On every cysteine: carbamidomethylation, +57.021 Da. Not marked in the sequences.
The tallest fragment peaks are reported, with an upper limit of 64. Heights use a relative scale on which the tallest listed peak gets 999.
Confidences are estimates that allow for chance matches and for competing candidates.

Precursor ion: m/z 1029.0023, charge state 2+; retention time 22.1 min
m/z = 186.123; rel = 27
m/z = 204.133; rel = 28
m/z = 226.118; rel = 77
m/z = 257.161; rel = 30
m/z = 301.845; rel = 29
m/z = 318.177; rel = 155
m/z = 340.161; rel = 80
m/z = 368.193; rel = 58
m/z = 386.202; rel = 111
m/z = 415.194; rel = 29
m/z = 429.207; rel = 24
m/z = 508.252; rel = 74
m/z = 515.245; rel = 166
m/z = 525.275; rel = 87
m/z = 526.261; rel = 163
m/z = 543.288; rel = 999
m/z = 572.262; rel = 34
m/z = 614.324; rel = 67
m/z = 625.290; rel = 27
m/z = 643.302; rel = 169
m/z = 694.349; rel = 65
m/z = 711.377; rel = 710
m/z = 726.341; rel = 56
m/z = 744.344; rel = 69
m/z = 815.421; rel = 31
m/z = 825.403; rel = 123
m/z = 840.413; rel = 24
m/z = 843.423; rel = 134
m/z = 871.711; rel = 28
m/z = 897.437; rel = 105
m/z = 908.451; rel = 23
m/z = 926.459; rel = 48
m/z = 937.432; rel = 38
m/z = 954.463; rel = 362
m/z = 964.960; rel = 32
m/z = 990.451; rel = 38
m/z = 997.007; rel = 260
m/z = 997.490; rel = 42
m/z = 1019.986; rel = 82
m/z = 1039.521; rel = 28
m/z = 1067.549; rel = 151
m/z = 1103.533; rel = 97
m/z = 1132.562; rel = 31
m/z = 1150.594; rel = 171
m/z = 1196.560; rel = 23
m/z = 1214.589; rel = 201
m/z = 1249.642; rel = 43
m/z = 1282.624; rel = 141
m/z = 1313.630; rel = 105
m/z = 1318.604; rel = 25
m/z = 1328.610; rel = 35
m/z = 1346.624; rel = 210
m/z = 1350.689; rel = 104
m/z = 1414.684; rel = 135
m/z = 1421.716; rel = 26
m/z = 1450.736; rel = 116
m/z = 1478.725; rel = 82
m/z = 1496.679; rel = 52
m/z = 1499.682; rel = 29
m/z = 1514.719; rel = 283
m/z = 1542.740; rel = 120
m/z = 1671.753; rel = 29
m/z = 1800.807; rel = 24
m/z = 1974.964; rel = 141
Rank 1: AGKEEGATVM(+15.99)LGGEPAPQNGK
How sure: confident, 99%
Monoisotopic mass: 2055.9895 Da; Error: +0.3 ppm; Matched intensity: 87%; Bond coverage: 17 of 20; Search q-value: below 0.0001; Precursor neutral mass: 2055.990 Da
Ions assigned: 186.123 [y2-H2O+], 204.133 [y2+], 226.118 [int(PQ)], 257.161 [b3+], 318.177 [y3+], 340.161 [int(PQN)], 368.193 [b4-H2O+], 386.202 [b4+], 429.207 [y4-NH3+], 508.252 [int(PAPQN)], 515.245 [b5+], 525.275 [y11-H2O++], 526.261 [y5-NH3+], 543.288 [y5+], 572.262 [b6+], 614.324 [y6+], 625.290 [b7-H2O+], 643.302 [b7+], 694.349 [y7-NH3+], 711.377 [y7+], 726.341 [b8-H2O+], 744.344 [b8+], 815.421 [a9+], 825.403 [b9-H2O+], 840.413 [y8+], 843.423 [b9+], 897.437 [y9+], 926.459 [b10-CH4SO+], 937.432 [y10-NH3+], 954.463 [y10+], 964.960 [y19++], 990.451 [b10+], 997.007 [precursor-CH4SO++], 1019.986 [precursor-H2O++], 1067.549 [y11+], 1103.533 [b11+], 1196.560 [y12-H2O+], 1214.589 [y12+], 1282.624 [b14-CH4SO+], 1313.630 [y13+], 1328.610 [b14-H2O+], 1346.624 [b14+], 1350.689 [y14-CH4SO+], 1414.684 [y14+], 1496.679 [b16-H2O+], 1514.719 [b16+], 1542.740 [y16+]

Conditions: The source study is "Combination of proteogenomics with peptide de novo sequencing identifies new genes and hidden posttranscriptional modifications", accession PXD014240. Taxonomy: Sordaria macrospora. Experimental condition: strain: R19027 (wild type); genotype: wild type; genome: PRJNA391581; material: mycelium; time: 7 days; medium: BMM liquid medium; method: trypsin digestion, pH 8. The enzyme used for digestion was trypsin.